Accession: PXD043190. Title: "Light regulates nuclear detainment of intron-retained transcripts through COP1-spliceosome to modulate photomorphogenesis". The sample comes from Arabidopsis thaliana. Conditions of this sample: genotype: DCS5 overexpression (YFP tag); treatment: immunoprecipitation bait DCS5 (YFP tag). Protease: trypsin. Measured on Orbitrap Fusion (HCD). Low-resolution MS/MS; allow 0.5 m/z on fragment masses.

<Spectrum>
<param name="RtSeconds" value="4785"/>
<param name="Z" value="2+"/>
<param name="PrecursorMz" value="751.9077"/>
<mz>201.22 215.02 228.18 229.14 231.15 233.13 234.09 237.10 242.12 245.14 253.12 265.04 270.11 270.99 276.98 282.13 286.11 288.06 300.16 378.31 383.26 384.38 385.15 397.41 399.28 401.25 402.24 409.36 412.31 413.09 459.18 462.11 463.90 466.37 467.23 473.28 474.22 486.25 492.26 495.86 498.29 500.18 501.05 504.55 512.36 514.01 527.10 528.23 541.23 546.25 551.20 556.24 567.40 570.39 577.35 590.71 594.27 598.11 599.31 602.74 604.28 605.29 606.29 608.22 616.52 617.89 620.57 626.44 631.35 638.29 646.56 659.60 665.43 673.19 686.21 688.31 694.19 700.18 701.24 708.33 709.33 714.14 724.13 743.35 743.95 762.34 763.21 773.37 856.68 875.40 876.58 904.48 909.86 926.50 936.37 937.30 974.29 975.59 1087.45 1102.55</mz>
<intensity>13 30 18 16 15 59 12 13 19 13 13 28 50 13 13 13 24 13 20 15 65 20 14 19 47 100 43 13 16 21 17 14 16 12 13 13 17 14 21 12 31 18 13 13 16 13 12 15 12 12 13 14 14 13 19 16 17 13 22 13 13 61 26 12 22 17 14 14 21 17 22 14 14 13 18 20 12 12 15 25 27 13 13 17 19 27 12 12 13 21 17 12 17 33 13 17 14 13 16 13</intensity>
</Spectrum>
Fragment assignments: 233.13 (y2+) | 401.25 (y4+) | 599.31 (y6+) | 265.04 (b2+) | 378.31 (b3+) | 492.26 (b4+) | 605.29 (b5+) | 904.48 (b8+) | 1102.55 (b10+) | 286.11 (y3-H2O+) | 474.22 (b4-H2O+) | 237.10 (a2+) | 577.35 (a5+) | 606.29 (b5+ iso1)
Leading candidate: TYLNLPSDVVPATL [99%]
Chemical formula: C69H111N15O22
Monoisotopic mass: 1501.8028 Da
Share of listed intensity explained: 22%
Cleavages seen: 7 of 13
Order not shown by the fragments: T1-Y2, P6-D8, P11-A12, T13-L14